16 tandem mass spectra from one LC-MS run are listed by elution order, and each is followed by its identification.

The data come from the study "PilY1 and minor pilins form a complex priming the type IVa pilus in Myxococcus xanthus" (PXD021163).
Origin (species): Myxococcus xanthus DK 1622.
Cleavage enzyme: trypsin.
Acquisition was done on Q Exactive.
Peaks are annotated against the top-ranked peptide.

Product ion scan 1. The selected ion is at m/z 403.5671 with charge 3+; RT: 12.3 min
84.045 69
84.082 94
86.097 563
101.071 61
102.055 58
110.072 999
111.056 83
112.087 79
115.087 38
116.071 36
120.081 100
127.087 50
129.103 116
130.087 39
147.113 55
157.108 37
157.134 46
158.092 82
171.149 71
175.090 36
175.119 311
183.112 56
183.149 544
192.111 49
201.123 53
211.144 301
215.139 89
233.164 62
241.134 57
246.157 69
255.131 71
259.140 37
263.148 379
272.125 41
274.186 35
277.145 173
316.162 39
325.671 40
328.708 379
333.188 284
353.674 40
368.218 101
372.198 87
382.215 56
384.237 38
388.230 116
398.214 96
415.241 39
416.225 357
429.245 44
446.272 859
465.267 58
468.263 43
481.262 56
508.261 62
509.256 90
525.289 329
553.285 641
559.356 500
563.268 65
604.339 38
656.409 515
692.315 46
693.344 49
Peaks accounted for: 86.097 is L/I immonium, 110.072 is H immonium, 112.087 is R-NH3 immonium, 157.108 is y1-H2O, 158.092 is b3++, 175.119 is y1, 183.149 is int. PL-CO, 211.144 is int. PL, 259.140 is y2-NH3, 277.145 is b5++, 316.162 is y3-NH3, 325.671 is b6++, 328.708 is y6++, 333.188 is y3, 382.215 is b7++, 388.230 is y7-H2O++, 398.214 is b4-H2O, 416.225 is b4, 429.245 is y4-NH3, 446.272 is y4, 525.289 is a5, 553.285 is b5, 559.356 is y5, 656.409 is y6
Proposed sequence: RASTHPLLGTR
Estimated confidence: very strong
PTMs: none
Mass error: +0.8 ppm
Explained intensity: 73%
Cleavages seen: 7 of 10
Measured neutral mass: 1207.679 Da

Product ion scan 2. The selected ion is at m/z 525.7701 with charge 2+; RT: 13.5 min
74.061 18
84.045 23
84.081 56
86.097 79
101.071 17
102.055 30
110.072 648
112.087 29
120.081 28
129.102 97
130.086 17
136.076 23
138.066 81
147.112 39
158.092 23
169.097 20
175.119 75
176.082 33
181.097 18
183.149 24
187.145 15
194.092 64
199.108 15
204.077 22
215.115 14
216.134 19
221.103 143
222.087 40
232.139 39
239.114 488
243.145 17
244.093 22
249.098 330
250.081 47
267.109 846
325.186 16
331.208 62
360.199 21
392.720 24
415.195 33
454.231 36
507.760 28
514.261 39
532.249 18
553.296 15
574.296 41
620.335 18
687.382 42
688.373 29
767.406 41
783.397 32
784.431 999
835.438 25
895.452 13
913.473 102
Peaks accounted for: 84.045 is E-H2O immonium, 86.097 is L/I immonium, 102.055 is E immonium, 110.072 is H immonium, 112.087 is R-NH3 immonium, 158.092 is y1-NH3, 175.119 is y1, 215.115 is y2-NH3, 232.139 is y2, 239.114 is a2, 244.093 is int. NE, 249.098 is b2-H2O, 267.109 is b2, 325.186 is int. PLN, 331.208 is y3, 392.720 is y7++, 454.231 is int. EPLN, 553.296 is int. PLNEV, 574.296 is y5, 687.382 is y6, 767.406 is y7-NH3, 784.431 is y7, 913.473 is y8
Proposed sequence: HEPLNEVGR
Estimated confidence: very strong
PTMs: none
Mass error: +0.2 ppm
Explained intensity: 78%
Cleavages seen: 7 of 8
Measured neutral mass: 1049.526 Da

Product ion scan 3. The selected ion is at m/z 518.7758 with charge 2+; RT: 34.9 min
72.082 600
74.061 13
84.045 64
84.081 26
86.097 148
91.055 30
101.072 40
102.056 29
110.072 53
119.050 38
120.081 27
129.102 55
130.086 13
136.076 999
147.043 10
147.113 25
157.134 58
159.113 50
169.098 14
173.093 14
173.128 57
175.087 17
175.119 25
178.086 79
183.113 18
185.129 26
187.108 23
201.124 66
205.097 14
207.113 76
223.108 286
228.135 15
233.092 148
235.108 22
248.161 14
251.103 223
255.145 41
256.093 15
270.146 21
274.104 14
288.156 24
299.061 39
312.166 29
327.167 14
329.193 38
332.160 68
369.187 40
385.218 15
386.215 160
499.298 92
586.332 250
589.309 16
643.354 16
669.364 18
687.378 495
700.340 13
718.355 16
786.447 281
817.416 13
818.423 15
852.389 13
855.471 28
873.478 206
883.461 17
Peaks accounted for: 72.082 is V immonium, 74.061 is T immonium, 86.097 is L/I immonium, 136.076 is Y immonium, 159.113 is int. SV-CO, 169.098 is int. SV-H2O, 173.128 is int. VT-CO, 175.119 is y1, 183.113 is int. VT-H2O, 187.108 is int. SV, 201.124 is int. VT, 223.108 is a2, 228.135 is int. LGG, 233.092 is b2-H2O, 251.103 is b2, 255.145 is y2-NH3, 270.146 is int. SVT-H2O, 288.156 is int. SVT, 312.166 is y3-NH3, 329.193 is y3, 332.160 is b3-H2O, 369.187 is y4-NH3, 385.218 is y8-NH3++, 386.215 is y4, 499.298 is y5, 586.332 is y6, 669.364 is y7-H2O, 687.378 is y7, 786.447 is y8, 855.471 is y9-H2O, 873.478 is y9
Proposed sequence: YSVTSLGGPR
Estimated confidence: very strong
PTMs: none
Mass error: +2.1 ppm
Explained intensity: 83%
Cleavages seen: 8 of 9
Measured neutral mass: 1035.537 Da

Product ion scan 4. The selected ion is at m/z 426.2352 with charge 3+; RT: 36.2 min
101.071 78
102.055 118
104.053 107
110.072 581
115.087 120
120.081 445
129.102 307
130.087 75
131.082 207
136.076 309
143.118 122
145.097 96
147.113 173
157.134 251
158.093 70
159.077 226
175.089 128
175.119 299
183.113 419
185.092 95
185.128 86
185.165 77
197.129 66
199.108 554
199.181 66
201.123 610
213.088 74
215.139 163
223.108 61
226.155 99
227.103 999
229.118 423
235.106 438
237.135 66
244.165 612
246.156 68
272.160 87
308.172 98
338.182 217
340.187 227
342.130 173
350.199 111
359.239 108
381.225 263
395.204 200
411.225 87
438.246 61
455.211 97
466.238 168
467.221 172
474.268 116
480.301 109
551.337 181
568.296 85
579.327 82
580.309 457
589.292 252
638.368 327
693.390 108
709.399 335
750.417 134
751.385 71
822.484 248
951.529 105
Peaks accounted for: 102.055 is E immonium, 110.072 is H immonium, 129.102 is y1-H2O, 130.087 is y1-NH3, 147.113 is y1, 201.123 is a2, 226.155 is y2-H2O, 229.118 is b2, 244.165 is y2, 272.160 is int. IAS, 308.172 is int. AVH, 340.187 is int. PEI, 342.130 is int. DPE, 350.199 is y10+++, 381.225 is y3, 395.204 is int. SAVH, 411.225 is int. PEIA, 455.211 is b4, 551.337 is y5, 568.296 is b5, 638.368 is y6, 709.399 is y7, 822.484 is y8, 951.529 is y9
Proposed sequence: LDPEIASAVHPK
Estimated confidence: very strong
PTMs: none
Mass error: +1.1 ppm
Explained intensity: 42%
Cleavages seen: 9 of 11
Measured neutral mass: 1275.684 Da

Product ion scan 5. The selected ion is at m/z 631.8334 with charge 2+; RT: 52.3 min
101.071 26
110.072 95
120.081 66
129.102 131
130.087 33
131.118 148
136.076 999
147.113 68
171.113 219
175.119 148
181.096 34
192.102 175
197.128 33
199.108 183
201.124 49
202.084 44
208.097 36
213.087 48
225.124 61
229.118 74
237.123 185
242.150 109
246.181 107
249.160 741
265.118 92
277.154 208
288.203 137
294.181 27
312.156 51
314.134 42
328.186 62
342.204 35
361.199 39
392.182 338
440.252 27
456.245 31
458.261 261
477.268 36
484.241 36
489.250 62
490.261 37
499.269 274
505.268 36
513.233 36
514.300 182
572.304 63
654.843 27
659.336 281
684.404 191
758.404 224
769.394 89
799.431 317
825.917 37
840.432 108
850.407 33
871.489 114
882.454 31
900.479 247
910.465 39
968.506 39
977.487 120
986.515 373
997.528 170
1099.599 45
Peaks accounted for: 129.102 is y1-H2O, 130.087 is y1-NH3, 136.076 is Y immonium, 147.113 is y1, 201.124 is int. LD-CO, 202.084 is int. SN, 213.087 is int. PD, 229.118 is int. LD, 246.181 is y2, 249.160 is a2, 277.154 is b2, 312.156 is int. PDV, 328.186 is int. DLV, 342.204 is int. LDL, 392.182 is b3, 440.252 is y4-H2O, 458.261 is y4, 477.268 is a4, 505.268 is b4, 572.304 is y5, 659.336 is y6, 758.404 is y7, 871.489 is y8, 968.506 is y9-H2O, 986.515 is y9, 1099.599 is y10
Proposed sequence: YLDLVSNPDVK
Estimated confidence: very strong
PTMs: none
Mass error: -2.5 ppm
Explained intensity: 53%
Cleavages seen: 9 of 10
Measured neutral mass: 1261.652 Da

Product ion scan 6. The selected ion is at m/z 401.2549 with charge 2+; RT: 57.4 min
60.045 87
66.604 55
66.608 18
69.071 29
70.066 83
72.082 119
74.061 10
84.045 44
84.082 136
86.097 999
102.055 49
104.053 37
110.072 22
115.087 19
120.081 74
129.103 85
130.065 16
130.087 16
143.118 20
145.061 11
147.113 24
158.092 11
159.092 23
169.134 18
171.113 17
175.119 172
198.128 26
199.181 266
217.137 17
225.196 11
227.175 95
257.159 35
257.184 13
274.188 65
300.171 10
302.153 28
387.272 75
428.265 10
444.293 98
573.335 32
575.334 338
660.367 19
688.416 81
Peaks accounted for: 72.082 is V immonium, 86.097 is L/I immonium, 104.053 is M immonium, 143.118 is int. GL-CO, 158.092 is y1-NH3, 171.113 is int. GL, 175.119 is y1, 199.181 is a2, 227.175 is b2, 257.159 is y2-NH3, 274.188 is y2, 302.153 is int. LMG, 387.272 is y3, 444.293 is y4, 575.334 is y5, 688.416 is y6
Proposed sequence: ILMGLVR
Estimated confidence: very strong
PTMs: none
Mass error: +1.3 ppm
Explained intensity: 72%
Cleavages seen: 6 of 6
Measured neutral mass: 800.495 Da

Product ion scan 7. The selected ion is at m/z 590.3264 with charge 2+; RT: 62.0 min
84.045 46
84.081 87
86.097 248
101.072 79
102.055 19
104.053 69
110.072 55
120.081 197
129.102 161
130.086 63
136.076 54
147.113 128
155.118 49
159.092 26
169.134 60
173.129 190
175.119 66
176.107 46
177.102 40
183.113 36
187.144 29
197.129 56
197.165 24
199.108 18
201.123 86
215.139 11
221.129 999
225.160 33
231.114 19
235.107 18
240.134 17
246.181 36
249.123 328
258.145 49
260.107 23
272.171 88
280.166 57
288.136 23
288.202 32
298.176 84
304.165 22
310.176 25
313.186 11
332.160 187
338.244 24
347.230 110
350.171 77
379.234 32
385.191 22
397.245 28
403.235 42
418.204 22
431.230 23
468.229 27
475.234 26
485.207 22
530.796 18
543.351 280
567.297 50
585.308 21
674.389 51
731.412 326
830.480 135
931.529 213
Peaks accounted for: 84.081 is K-NH3 immonium, 104.053 is M immonium, 120.081 is F immonium, 129.102 is y1-H2O, 130.086 is y1-NH3, 147.113 is y1, 169.134 is int. PV-CO, 173.129 is int. TV-CO, 183.113 is int. TV-H2O, 197.129 is int. PV, 201.123 is int. TV, 221.129 is a2, 231.114 is b2-H2O, 240.134 is int. TVG-H2O, 246.181 is y2, 249.123 is b2, 258.145 is int. TVG, 280.166 is int. PVT-H2O, 288.136 is int. VGM, 298.176 is int. PVT, 332.160 is b3-H2O, 347.230 is y3, 350.171 is b3, 385.191 is int. VGMP, 397.245 is int. PVTV, 431.230 is b4-H2O, 530.796 is y10-H2O++, 543.351 is y5, 674.389 is y6, 731.412 is y7, 830.480 is y8, 931.529 is y9
Proposed sequence: TFTVGMPVTVK
Estimated confidence: very strong
PTMs: none
Mass error: +1.1 ppm
Explained intensity: 76%
Cleavages seen: 8 of 10
Measured neutral mass: 1178.638 Da

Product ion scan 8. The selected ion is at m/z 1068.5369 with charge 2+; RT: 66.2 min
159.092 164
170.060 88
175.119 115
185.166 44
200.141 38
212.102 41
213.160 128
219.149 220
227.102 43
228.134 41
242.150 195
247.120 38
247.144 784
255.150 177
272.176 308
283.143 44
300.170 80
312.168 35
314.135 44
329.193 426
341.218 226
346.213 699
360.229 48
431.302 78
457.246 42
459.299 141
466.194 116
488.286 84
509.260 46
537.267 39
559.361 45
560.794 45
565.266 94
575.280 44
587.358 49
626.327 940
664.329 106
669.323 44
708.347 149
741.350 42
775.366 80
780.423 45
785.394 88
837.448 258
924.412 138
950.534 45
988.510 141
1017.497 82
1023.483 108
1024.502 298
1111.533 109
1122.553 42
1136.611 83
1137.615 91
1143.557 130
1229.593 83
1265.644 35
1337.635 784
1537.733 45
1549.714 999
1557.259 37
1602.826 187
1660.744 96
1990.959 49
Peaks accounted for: 175.119 is y1, 185.166 is int. VL-CO, 213.160 is int. VL, 219.149 is a2, 227.102 is int. PE, 242.150 is int. LQ, 247.144 is b2, 312.168 is y3-NH3, 314.135 is int. PES, 329.193 is y3, 341.218 is int. VLQ, 346.213 is b3, 360.229 is int. FVL, 431.302 is a4, 459.299 is b4, 488.286 is int. FVLQ, 559.361 is a5, 587.358 is b5, 626.327 is y6, 669.323 is y13++, 741.350 is y7, 775.366 is y15++, 1024.502 is y10, 1111.533 is y11, 1337.635 is y13, 1549.714 is y15, 1660.744 is y16-NH3
Proposed sequence: VFVLQPDPESPSVDPAEPGR
Estimated confidence: very strong
PTMs: none
Mass error: +2.7 ppm
Explained intensity: 67%
Cleavages seen: 11 of 19
Measured neutral mass: 2135.059 Da

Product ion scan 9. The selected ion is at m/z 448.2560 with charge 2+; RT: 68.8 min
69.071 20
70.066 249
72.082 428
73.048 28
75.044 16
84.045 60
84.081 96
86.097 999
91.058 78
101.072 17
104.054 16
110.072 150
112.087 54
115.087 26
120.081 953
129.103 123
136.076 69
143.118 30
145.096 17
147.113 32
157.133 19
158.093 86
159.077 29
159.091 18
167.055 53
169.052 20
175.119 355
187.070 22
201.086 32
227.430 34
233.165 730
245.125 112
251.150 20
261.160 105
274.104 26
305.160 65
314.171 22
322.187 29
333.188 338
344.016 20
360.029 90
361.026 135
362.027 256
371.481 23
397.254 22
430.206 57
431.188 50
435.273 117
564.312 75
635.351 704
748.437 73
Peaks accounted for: 84.045 is E-H2O immonium, 86.097 is L/I immonium, 112.087 is R-NH3 immonium, 120.081 is F immonium, 158.093 is y1-NH3, 175.119 is y1, 201.086 is int. AE, 233.165 is a2, 261.160 is b2, 305.160 is y2-NH3, 314.171 is int. IAE, 322.187 is y2, 435.273 is y3, 564.312 is y4, 635.351 is y5, 748.437 is y6
Proposed sequence: FIAELFR
Estimated confidence: very strong
PTMs: none
Mass error: +1.2 ppm
Explained intensity: 62%
Cleavages seen: 6 of 6
Measured neutral mass: 894.497 Da

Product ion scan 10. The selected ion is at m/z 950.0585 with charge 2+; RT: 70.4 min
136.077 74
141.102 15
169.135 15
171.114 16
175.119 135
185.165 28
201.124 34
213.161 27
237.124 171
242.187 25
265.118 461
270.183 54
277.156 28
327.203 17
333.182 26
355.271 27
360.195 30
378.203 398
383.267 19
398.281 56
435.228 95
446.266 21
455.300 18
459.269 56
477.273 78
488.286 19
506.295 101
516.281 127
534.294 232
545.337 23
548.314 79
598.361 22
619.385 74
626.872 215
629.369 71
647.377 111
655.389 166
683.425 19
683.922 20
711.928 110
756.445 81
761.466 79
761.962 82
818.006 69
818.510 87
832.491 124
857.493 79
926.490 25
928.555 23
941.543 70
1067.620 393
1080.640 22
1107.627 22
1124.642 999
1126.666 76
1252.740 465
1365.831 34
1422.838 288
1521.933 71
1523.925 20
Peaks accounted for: 136.077 is Y immonium, 171.114 is int. GI, 175.119 is y1, 185.165 is int. LV-CO, 213.161 is int. LV, 237.124 is a2, 242.187 is int. IK, 265.118 is b2, 270.183 is int. LVG, 277.156 is int. YL, 360.195 is b3-H2O, 378.203 is b3, 383.267 is int. LVGI, 459.269 is y5, 477.273 is b4, 506.295 is a5, 516.281 is b5-H2O, 534.294 is b5, 619.385 is a6, 626.872 is y13++, 629.369 is b6-H2O, 647.377 is b6, 655.389 is y7, 683.425 is y14++, 683.922 is y14++ isotope, 711.928 is y15++, 756.445 is y8, 761.466 is y16++, 761.962 is y16++ isotope, 818.006 is y17++, 818.510 is y17++ isotope, 832.491 is b8, 857.493 is y9, 941.543 is parent-NH3++, 1067.620 is y11, 1107.627 is y12-NH3, 1124.642 is y12, 1126.666 is b11-NH3, 1252.740 is y13, 1365.831 is y14, 1422.838 is y15, 1521.933 is y16
Proposed sequence: TYLVGIKGPLTTPVGGGIR
Estimated confidence: very strong
PTMs: none
Mass error: +1.8 ppm
Explained intensity: 91%
Cleavages seen: 12 of 18
Measured neutral mass: 1898.102 Da

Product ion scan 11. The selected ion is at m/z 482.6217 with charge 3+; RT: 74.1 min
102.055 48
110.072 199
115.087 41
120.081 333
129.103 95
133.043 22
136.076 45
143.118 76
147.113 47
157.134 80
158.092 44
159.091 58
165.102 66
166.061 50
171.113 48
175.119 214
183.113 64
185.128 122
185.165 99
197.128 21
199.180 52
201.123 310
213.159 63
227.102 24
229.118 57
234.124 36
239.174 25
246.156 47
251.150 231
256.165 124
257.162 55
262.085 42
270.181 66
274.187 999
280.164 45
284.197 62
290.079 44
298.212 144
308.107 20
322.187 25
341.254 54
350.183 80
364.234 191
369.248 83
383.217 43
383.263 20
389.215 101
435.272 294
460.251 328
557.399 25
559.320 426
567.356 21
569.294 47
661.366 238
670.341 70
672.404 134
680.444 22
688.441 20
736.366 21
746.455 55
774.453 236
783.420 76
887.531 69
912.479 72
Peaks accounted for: 102.055 is E immonium, 110.072 is H immonium, 143.118 is int. VA-CO, 157.134 is int. LA-CO, 158.092 is y1-NH3, 171.113 is int. VA, 175.119 is y1, 185.128 is int. LA, 185.165 is int. LV-CO, 213.159 is int. LV, 227.102 is int. PE, 251.150 is b2, 257.162 is y2-NH3, 274.187 is y2, 280.164 is y5++, 284.197 is int. LVA, 322.187 is int. HLA, 364.234 is b3, 389.215 is y3, 435.272 is b4, 460.251 is y4, 559.320 is y5, 661.366 is b6, 672.404 is y6, 746.455 is a7, 774.453 is b7, 887.531 is b8
Proposed sequence: IHLAPELLVADVR
Estimated confidence: very strong
PTMs: none
Mass error: +2.1 ppm
Explained intensity: 65%
Cleavages seen: 10 of 12
Measured neutral mass: 1444.843 Da

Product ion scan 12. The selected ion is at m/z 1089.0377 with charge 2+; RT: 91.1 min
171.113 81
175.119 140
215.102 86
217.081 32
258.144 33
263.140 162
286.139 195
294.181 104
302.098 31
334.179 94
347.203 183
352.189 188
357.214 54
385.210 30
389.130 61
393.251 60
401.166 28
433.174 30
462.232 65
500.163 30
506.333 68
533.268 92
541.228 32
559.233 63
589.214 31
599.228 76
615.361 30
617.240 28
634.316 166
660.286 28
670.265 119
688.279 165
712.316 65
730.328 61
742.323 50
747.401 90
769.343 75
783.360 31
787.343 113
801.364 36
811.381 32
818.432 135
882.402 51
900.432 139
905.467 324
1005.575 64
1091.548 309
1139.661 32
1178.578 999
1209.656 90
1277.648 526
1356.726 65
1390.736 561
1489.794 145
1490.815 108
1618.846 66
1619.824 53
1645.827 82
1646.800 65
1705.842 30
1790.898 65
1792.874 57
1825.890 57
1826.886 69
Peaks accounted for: 171.113 is b2, 175.119 is y1, 217.081 is int. SE, 258.144 is b3, 302.098 is int. EGD, 347.203 is y3, 357.214 is int. ALTA, 389.130 is int. SEGD, 401.166 is int. GDEV, 462.232 is y4, 533.268 is y5, 541.228 is b6-H2O, 559.233 is b6, 634.316 is y6, 660.286 is a7, 670.265 is b7-H2O, 688.279 is b7, 747.401 is y7, 769.343 is b8-H2O, 787.343 is b8, 818.432 is y8, 900.432 is b9, 905.467 is y9, 1091.548 is y10, 1178.578 is y11, 1277.648 is y12, 1390.736 is y13, 1489.794 is y14, 1618.846 is y15, 1790.898 is y17
Proposed sequence: VASEGDEVLVSWSALTADTAR
Estimated confidence: very strong
PTMs: none
Mass error: -1.8 ppm
Explained intensity: 68%
Cleavages seen: 17 of 20
Measured neutral mass: 2176.061 Da

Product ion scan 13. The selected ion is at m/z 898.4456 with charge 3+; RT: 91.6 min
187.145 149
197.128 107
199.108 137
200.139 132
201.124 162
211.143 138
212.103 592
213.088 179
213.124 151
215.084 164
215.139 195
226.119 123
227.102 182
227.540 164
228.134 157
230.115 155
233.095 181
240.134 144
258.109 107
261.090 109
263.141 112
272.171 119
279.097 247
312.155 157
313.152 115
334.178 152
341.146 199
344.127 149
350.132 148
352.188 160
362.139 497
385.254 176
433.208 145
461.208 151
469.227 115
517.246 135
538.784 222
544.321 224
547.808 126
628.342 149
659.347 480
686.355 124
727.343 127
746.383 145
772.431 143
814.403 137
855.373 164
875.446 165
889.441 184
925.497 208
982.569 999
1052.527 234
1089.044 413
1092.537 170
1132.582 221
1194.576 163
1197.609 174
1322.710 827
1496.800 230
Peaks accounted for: 341.146 is int. PNE, 517.246 is b4, 544.321 is y4, 659.347 is y5, 746.383 is y12-NH3++, 772.431 is y6, 982.569 is y8, 1089.044 is y18++, 1322.710 is y11
Proposed sequence: WTQTPPSWSNWPNEPLIDQQLR
Estimated confidence: strong
PTMs: none
Mass error: +4.3 ppm
Explained intensity: 29%
Cleavages seen: 6 of 21
Measured neutral mass: 2692.315 Da

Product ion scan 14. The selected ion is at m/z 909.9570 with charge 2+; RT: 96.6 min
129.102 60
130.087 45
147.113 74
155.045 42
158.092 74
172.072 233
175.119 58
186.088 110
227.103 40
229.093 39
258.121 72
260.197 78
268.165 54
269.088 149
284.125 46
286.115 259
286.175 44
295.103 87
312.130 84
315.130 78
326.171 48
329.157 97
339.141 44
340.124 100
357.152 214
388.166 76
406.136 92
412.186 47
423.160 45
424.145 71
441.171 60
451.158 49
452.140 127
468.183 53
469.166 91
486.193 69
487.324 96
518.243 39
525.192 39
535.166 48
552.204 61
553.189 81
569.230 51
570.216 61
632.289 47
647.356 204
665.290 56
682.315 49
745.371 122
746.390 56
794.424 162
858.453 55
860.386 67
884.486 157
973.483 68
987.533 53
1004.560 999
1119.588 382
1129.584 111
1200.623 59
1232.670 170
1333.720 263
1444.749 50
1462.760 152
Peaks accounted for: 129.102 is y1-H2O, 130.087 is y1-NH3, 147.113 is y1, 155.045 is b2-NH3, 158.092 is int. NA-CO, 172.072 is b2, 186.088 is int. NA, 229.093 is int. NN, 258.121 is a3, 260.197 is y2, 269.088 is b3-NH3, 286.115 is b3, 315.130 is int. NAE, 326.171 is int. LDP, 329.157 is a4, 339.141 is b4-H2O, 340.124 is b4-NH3, 357.152 is b4, 388.166 is int. C(cam)NL, 468.183 is b5-H2O, 469.166 is b5-NH3, 486.193 is b5, 487.324 is y4, 518.243 is int. PLFC(cam), 569.230 is b6-H2O, 570.216 is b6-NH3, 632.289 is int. PLFC(cam)N, 647.356 is y5, 682.315 is b7-H2O, 745.371 is int. PLFC(cam)NL, 794.424 is y6, 987.533 is y8-NH3, 1004.560 is y8, 1119.588 is y9, 1232.670 is y10, 1333.720 is y11, 1444.749 is y12-H2O, 1462.760 is y12
Proposed sequence: GNNAETLDPLFC(cam)NLLK
Estimated confidence: very strong
PTMs: carbamidomethylation on C12
Mass error: +0.7 ppm
Explained intensity: 74%
Cleavages seen: 12 of 15
Measured neutral mass: 1817.899 Da

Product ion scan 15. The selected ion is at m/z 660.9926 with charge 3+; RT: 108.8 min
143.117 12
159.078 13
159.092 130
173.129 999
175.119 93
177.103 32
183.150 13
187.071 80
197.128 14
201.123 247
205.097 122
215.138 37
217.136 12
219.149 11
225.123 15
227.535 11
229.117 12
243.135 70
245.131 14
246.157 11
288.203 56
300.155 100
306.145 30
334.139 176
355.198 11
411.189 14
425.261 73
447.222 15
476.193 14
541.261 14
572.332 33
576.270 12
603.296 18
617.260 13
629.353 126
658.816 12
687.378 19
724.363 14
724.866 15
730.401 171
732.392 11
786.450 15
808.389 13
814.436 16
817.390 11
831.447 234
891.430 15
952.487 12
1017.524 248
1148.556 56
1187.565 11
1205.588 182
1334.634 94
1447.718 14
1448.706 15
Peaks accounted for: 159.078 is int. TG, 159.092 is W immonium, 173.129 is a2, 175.119 is y1, 177.103 is int. FG-CO, 187.071 is int. GE, 201.123 is b2, 205.097 is int. FG, 215.138 is int. EL-CO, 225.123 is int. EL-H2O, 243.135 is int. EL, 288.203 is y2, 300.155 is int. GEL, 306.145 is int. TGF, 334.139 is int. FGE, 425.261 is y3, 447.222 is int. FGEL, 476.193 is int. GMWT, 572.332 is y4, 603.296 is y10++, 629.353 is y5, 658.816 is y11-H2O++, 724.363 is y12++, 724.866 is y12++ isotope, 730.401 is y6, 808.389 is y14-H2O++, 817.390 is y14++, 831.447 is y7, 1017.524 is y8, 1148.556 is y9, 1187.565 is y10-H2O, 1205.588 is y10, 1334.634 is y11, 1447.718 is y12
Proposed sequence: TVFGELEGMWTTGFHLR
Estimated confidence: very strong
PTMs: none
Mass error: -0.2 ppm
Explained intensity: 93%
Cleavages seen: 14 of 16
Measured neutral mass: 1979.956 Da

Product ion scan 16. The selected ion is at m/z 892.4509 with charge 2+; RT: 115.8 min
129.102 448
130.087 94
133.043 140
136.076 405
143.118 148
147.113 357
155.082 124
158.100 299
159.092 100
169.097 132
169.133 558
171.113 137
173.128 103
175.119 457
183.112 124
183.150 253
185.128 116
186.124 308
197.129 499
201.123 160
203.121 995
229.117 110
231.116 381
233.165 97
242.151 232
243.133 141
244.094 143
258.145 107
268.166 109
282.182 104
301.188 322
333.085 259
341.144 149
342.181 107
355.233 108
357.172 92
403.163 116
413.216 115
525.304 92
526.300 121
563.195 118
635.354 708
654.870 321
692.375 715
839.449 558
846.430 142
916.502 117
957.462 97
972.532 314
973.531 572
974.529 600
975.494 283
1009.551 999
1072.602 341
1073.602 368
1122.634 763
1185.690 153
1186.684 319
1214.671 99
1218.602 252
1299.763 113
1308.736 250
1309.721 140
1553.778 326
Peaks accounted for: 129.102 is y1-H2O, 130.087 is y1-NH3, 133.043 is C(cam) immonium, 147.113 is y1, 203.121 is a2, 231.116 is b2, 333.085 is int. GDC(cam), 342.181 is int. PPF, 403.163 is b4, 563.195 is b5, 635.354 is y5, 692.375 is y6, 839.449 is y7, 1009.551 is y9, 1122.634 is y10, 1553.778 is y14
Proposed sequence: MVGDC(cam)VIGLFGPPFFK
Estimated confidence: very strong
PTMs: carbamidomethylation on C5
Mass error: +2.0 ppm
Explained intensity: 40%
Cleavages seen: 9 of 15
Measured neutral mass: 1782.887 Da